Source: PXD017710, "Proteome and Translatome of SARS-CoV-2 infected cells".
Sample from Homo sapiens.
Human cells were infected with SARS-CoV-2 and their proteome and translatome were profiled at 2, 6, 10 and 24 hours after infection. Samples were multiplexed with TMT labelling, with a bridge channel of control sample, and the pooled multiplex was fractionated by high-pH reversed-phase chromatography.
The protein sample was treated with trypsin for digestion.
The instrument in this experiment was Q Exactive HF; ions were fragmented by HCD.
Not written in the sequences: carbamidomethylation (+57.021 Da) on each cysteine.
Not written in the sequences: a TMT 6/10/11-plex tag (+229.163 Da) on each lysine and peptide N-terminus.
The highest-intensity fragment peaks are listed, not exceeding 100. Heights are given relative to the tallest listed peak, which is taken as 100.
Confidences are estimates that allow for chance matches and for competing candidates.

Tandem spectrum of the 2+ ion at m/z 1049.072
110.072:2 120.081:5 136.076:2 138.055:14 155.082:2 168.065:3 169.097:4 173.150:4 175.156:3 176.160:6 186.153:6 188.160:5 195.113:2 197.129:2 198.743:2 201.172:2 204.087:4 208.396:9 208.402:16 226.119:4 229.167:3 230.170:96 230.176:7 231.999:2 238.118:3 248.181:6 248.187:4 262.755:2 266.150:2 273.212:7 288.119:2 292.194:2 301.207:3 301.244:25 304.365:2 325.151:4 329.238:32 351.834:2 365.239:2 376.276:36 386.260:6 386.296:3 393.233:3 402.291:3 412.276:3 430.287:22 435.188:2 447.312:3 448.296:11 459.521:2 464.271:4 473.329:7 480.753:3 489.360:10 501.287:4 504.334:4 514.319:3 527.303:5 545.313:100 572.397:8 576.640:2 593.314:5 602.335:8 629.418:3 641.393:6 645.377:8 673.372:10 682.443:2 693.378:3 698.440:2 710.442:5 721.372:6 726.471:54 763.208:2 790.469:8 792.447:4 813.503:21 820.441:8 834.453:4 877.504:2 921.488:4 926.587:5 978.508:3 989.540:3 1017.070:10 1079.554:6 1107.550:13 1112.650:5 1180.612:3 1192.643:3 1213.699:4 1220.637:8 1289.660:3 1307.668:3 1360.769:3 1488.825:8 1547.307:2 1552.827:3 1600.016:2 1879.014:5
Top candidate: VTN(deam)GAFTGEISPGM(ox)IK - tentative, 55% / VTN(deam)GAFTGEISP(ox)GMIK - tentative, 40%
Source protein: Triosephosphate isomerase (TPI1, P60174)
Location: 70-85
Taxon: Homo sapiens
Observed mass: 2096.129 Da
Fragment assignments for the first candidate:
120.081	F immonium
230.170	intact tag
288.119	int TGE
301.244	a1
329.238	b1
376.276	y1
402.291	a2
412.276	b2-H2O
430.287	b2
435.188	int FTGE
489.360	y2
527.303	b3-H2O
545.313	b3
572.397	y3-CH4SO
602.335	b4
629.418	y4-CH4SO
645.377	a5
673.372	b5
726.471	y5-CH4SO
790.469	y5
792.447	a6
813.503	y6-CH4SO
820.441	b6
877.504	y6
921.488	b7
926.587	y7-CH4SO
978.508	b8
1017.070	parent-CH4SO(2+)
1079.554	a9
1107.550	b9
1112.650	y9-CH4SO
1192.643	a10
1213.699	y10-CH4SO
1220.637	b10
1289.660	b11-H2O
1307.668	b11
1360.769	y11-CH4SO
1488.825	y13-CH4SO
1552.827	y13